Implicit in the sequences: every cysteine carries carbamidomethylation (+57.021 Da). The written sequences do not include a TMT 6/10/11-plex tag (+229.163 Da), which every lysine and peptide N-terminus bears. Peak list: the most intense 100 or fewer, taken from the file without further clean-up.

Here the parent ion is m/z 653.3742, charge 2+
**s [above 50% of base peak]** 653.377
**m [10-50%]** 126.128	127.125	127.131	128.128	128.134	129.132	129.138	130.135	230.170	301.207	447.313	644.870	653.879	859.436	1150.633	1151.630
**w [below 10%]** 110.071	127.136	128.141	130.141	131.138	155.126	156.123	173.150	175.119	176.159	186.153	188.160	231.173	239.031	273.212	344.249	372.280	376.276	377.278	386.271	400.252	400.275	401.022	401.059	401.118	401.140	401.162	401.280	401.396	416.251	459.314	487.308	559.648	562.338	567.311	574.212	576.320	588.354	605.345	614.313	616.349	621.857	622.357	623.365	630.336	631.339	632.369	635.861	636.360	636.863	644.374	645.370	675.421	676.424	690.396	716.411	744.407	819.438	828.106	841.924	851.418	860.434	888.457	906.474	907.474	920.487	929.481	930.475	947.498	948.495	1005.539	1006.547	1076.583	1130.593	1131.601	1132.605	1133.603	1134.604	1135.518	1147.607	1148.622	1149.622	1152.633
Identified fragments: 126.128 -> reporter, 127.125 -> reporter, 127.131 -> reporter, 127.136 -> reporter, 128.128 -> reporter, 128.134 -> reporter, 128.141 -> reporter, 129.132 -> reporter, 129.138 -> reporter, 130.135 -> reporter, 130.141 -> reporter, 131.138 -> reporter, 230.170 -> intact tag, 231.173 -> intact tag iso1, 273.212 -> a1, 301.207 -> b1, 372.280 -> a2, 376.276 -> y1, 377.278 -> y1 iso1, 400.275 -> b2, 447.313 -> y2, 459.314 -> a3, 487.308 -> b3, 562.338 -> y3, 588.354 -> a4, 616.349 -> b4, 644.374 -> precursor-H2O²⁺, 653.377 -> precursor²⁺, 653.879 -> precursor²⁺ iso1, 690.396 -> y4, 716.411 -> a5, 744.407 -> b5, 819.438 -> y5, 859.436 -> b6, 860.434 -> b6 iso1, 888.457 -> y6-H2O, 906.474 -> y6, 907.474 -> y6 iso1, 930.475 -> b7, 1005.539 -> y7, 1006.547 -> y7 iso1
Call: AVSEQDAK (99%)
PTMs: only the fixed ones | Theoretical neutral mass: 1304.7342 Da | Backbone bonds with an ion: 7 of 7 | Neutral mass: 1304.734 Da | Residues the ladder does not order: none

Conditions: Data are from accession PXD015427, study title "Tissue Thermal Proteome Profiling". The origin of the sample is Rattus norvegicus. Heated tissue or blood lysates processed with modified SP3, trypsin digestion, TMT10 labelling; shotgun LC-MS/MS on Q Exactive and Orbitrap Fusion Lumos. Protease: trypsin. Ion dissociation was performed by HCD.